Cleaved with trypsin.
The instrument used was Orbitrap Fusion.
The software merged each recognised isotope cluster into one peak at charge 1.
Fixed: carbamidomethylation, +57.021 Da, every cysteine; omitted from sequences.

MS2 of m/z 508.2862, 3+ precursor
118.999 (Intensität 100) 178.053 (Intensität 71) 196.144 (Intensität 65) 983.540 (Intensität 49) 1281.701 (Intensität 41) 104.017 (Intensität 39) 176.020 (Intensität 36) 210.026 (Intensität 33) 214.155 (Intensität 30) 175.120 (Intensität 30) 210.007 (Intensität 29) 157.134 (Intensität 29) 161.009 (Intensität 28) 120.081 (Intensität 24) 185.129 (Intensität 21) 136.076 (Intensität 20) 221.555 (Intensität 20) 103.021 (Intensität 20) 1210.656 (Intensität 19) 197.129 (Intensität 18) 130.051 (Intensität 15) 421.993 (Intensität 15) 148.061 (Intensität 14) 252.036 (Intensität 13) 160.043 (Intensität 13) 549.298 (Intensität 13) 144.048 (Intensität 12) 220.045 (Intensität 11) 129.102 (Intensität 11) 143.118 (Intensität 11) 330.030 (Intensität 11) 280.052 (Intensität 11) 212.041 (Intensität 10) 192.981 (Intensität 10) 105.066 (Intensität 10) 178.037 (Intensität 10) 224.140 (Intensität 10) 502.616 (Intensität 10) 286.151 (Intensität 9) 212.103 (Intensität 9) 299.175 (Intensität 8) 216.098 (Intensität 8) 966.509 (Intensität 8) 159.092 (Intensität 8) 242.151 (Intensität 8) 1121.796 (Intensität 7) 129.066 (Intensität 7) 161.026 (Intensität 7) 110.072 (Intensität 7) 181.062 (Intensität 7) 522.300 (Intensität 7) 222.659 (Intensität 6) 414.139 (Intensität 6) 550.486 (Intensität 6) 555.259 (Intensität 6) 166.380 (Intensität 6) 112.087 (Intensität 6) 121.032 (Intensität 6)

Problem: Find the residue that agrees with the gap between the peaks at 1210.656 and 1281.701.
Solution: gap=71.045; residue=alanine (A); residue mass=71.037

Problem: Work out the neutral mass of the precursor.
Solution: Taking the proton mass 1.00728 off the m/z and then multiplying by 3 gives 1521.837 Da.

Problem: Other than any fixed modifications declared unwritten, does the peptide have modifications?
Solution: Negative.

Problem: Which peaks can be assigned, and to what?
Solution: 112.087 [Imm-R-NH3], 175.120 [y1], 214.155 [a2], 222.659 [y3²⁺], 224.140 [b2-H2O], 242.151 [b2], 502.616 [prec-NH3³⁺], 522.300 [b5-H2O], 549.298 [y9²⁺], 966.509 [y8-NH3], 983.540 [y8], 1210.656 [y10], 1281.701 [y11]

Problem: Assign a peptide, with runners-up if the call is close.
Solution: QIALNPAQQDLRR (0.99)

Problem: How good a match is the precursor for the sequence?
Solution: The calculated value is m/z 508.2865, and the resulting error is -0.5 ppm.